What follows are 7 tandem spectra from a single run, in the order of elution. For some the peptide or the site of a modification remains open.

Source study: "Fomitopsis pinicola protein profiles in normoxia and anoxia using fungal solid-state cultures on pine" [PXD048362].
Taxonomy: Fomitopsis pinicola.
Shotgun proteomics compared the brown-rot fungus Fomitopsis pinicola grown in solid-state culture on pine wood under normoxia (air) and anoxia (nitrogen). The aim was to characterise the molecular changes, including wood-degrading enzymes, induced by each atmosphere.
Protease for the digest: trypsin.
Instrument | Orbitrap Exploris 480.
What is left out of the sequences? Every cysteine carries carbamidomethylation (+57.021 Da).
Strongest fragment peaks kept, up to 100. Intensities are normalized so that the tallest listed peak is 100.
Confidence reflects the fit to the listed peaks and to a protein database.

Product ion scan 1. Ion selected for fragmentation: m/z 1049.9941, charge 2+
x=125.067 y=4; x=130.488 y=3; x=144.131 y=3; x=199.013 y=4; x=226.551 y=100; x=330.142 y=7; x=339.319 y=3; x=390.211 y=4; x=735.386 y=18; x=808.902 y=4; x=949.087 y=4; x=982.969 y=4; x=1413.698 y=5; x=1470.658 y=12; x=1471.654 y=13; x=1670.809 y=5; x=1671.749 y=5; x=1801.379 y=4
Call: NTGGVSLGGGAQYSDPFTGASR, 60%
What each peak is: y4 = 390.21, y7 = 735.39, y15 = 1470.66, y17 = 1670.81, b4 = 330.14, y15 isotope = 1471.65

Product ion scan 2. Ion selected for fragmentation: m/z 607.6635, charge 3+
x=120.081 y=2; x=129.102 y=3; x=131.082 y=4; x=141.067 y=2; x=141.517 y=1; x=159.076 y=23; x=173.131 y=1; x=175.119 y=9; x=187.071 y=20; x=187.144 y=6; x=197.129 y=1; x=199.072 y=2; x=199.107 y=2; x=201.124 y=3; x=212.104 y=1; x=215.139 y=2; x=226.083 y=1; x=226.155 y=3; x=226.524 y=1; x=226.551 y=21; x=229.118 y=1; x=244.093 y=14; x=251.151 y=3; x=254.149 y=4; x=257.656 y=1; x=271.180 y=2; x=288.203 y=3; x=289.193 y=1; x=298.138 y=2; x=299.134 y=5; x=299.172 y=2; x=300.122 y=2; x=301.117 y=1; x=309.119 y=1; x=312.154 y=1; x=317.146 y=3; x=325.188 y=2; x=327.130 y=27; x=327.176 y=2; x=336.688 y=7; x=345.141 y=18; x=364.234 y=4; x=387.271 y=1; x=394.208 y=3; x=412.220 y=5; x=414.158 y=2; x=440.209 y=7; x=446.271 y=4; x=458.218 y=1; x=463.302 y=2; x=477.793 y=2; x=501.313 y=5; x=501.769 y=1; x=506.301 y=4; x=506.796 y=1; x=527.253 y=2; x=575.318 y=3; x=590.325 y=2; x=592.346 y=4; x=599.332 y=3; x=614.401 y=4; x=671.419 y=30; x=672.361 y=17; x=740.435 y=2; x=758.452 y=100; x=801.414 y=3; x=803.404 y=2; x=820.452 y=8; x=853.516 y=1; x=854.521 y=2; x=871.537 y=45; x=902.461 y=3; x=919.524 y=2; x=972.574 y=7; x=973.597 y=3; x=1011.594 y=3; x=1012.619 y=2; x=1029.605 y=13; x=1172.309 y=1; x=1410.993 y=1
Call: LHIVELDVTEPEASIR, 90%
Residues the ladder does not order: L1-H2, L6-D7, A13-S14
What each peak is: y1 = 175.12, y2 = 288.20, y4 = 446.27, y5 = 575.32, y6 = 672.36, y6²⁺ = 336.69, y7 = 801.41, y8 = 902.46, b2 = 251.15, b3 = 364.23, b4 = 463.30, b5 = 592.35, b7 = 820.45, b8 = 919.52, y2-NH3 = 271.18
Likely co-fragmented peptide: DAGTISGLNVLR (2+), giving b2 = 187.07, b3 = 244.09, b4 = 345.14, y3 = 387.27, y4 = 501.31, y5 = 614.40, y6 = 671.42, y7 = 758.45, y8 = 871.54, y10 = 1029.61

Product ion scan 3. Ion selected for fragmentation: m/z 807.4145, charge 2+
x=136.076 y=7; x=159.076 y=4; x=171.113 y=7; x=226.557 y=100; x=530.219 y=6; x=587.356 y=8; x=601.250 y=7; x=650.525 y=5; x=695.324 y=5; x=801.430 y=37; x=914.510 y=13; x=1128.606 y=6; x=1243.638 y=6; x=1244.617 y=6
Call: VAAEDDVIPLSTPMR, 90%
Residues the ladder does not order: V1-A2, A3-E4, P9-R15
What each peak is: y7 = 801.43, y8 = 914.51, y10 = 1128.61, y11 = 1243.64, b2 = 171.11, b6 = 601.25

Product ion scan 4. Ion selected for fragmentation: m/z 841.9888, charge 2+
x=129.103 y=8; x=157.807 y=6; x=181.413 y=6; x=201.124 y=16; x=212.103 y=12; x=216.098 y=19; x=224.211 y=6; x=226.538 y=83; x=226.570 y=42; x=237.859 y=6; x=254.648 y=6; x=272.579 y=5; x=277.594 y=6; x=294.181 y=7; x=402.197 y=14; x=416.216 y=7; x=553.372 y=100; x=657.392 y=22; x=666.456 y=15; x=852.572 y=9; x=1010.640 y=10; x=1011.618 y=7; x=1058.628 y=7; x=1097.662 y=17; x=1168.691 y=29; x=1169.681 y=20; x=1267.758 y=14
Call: ISSQVASSASVLPPVLK, 99%
Residues the ladder does not order: I1-S2, S3-Q4, S8-A9, S10-V11, P13-K17
What each peak is: y5 = 553.37, y6 = 666.46, y8 = 852.57, y10 = 1010.64, y11 = 1097.66, y12 = 1168.69, y13 = 1267.76, b2 = 201.12, b4 = 416.22, y1-H2O = 129.10, internal SQ = 216.10, internal PPV = 294.18, internal SSQV = 402.20

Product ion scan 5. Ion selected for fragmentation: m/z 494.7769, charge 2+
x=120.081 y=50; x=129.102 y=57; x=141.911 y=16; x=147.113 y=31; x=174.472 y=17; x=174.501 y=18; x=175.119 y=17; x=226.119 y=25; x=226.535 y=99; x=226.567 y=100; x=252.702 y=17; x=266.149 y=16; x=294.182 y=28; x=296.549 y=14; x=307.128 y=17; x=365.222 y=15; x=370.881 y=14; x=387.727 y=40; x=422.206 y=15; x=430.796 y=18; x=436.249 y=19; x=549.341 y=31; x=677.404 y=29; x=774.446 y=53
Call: [Acetyl]-ATPQLAAFK, 99%
Residues the ladder does not order: A1-T2
What each peak is: y1 = 147.11, y2 = 294.18, y3 = 365.22, y4 = 436.25, y5 = 549.34, y6 = 677.40, y7 = 774.45, y7²⁺ = 387.73, y1-H2O = 129.10, b4-H2O = 422.21, internal PQ = 226.12, imm F = 120.08

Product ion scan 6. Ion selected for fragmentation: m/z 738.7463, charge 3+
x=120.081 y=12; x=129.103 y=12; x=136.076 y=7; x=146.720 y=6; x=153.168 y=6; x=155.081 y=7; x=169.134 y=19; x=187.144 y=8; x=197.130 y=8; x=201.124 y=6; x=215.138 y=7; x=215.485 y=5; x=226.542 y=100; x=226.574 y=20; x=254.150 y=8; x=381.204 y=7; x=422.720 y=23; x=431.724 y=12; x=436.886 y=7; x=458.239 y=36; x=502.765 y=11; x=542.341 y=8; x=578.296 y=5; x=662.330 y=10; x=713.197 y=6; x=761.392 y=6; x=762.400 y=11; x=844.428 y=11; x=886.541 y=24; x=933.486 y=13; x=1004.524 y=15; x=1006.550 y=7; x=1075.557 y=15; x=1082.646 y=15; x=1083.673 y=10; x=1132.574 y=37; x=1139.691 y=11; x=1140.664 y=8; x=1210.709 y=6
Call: RGETAFVTAAAGPVGATVVQLAK, 90%
Residues the ladder does not order: R1-F6, P13-V14, G15-K23
What each peak is: y9 = 886.54, y11 = 1082.65, y12 = 1139.69, y13 = 1210.71, b6 = 662.33, b7 = 761.39, b7²⁺ = 381.20, b8²⁺ = 431.72, b9 = 933.49, b10 = 1004.52, b10²⁺ = 502.77, b11 = 1075.56, b12 = 1132.57, y1-H2O = 129.10, y2-NH3 = 201.12, b8-H2O = 844.43, b8-H2O²⁺ = 422.72, b9-H2O²⁺ = 458.24, internal GP = 155.08, internal PV-CO = 169.13, internal PV = 197.13, internal GPV = 254.15, imm F = 120.08

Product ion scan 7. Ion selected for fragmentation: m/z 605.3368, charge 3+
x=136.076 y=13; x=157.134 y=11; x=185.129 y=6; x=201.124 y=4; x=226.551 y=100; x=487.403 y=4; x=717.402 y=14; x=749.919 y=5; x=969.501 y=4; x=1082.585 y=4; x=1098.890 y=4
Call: ALYALLSLHDPLNFAR, 90%
Residues the ladder does not order: A1-L2, Y3-S7, H9-D10, P11-R16
What each peak is: y6 = 717.40, y8 = 969.50, y9 = 1082.59, b2 = 185.13, a2 = 157.13, imm Y = 136.08